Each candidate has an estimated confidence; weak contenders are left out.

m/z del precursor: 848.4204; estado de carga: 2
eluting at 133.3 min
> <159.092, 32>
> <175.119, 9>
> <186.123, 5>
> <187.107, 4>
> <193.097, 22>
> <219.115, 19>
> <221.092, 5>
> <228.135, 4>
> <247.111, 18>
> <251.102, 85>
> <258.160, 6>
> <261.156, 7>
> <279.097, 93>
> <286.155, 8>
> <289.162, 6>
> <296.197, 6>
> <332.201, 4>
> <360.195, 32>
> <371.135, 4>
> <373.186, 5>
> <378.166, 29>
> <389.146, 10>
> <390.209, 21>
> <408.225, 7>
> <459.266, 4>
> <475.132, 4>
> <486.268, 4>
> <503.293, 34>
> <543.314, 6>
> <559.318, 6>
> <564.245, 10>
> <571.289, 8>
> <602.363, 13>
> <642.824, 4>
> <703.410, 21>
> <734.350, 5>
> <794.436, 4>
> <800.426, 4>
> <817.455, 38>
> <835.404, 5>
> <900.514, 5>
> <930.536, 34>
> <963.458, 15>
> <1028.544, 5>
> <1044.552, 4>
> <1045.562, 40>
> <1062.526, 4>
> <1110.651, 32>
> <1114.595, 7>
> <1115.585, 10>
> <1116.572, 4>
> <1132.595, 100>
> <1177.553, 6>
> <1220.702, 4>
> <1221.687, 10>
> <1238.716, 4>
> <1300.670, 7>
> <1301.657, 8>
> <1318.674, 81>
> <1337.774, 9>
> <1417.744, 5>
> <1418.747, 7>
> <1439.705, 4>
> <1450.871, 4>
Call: DYVWSDLNTVLTNR
Conf.: 99%
Other possibilities: none in contention
Calculated mass: 1694.8264 Da
Error: -0.1 ppm
Share of listed intensity explained: 71%
Cleavages seen: 12 of 13
From protein: Methionine--tRNA ligase (metG, Q6MMA3)
Order taken from the database: D1-Y2
Peak labels:
ion	m/z
y1+	175.119
y2+	289.162
y3+	390.209
y4+	503.293
y5+	602.363
y6+	703.410
y7+	817.455
y8+	930.536
y9+	1045.562
y10+	1132.595
y11+	1318.674
y12+	1417.744
b2+	279.097
b3+	378.166
b4+	564.245
y3-NH3+	373.186
y4-NH3+	486.268
y7-NH3+	800.426
y9-NH3+	1028.544
y10-H2O+	1114.595
y11-H2O+	1300.670
y11-NH3+	1301.657
a2+	251.102
internal-LN	228.135
internal-VW-CO	258.160
internal-VW	286.155
internal-WSD-H2O	371.135
internal-WSD	389.146
imm. W	159.092
y12+ M+1	1418.747
Likely also present: M(ox)VIVQPLDLLNQIGK (2+), giving b2+ 247.111, b3+ 360.195, b4+ 459.266, y5+ 559.318, y8+ 900.514, y10+ 1110.651, y11+ 1238.716, y12+ 1337.774, y13+ 1450.871

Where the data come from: The proteins had been digested by trypsin. Fragmentation method: HCD.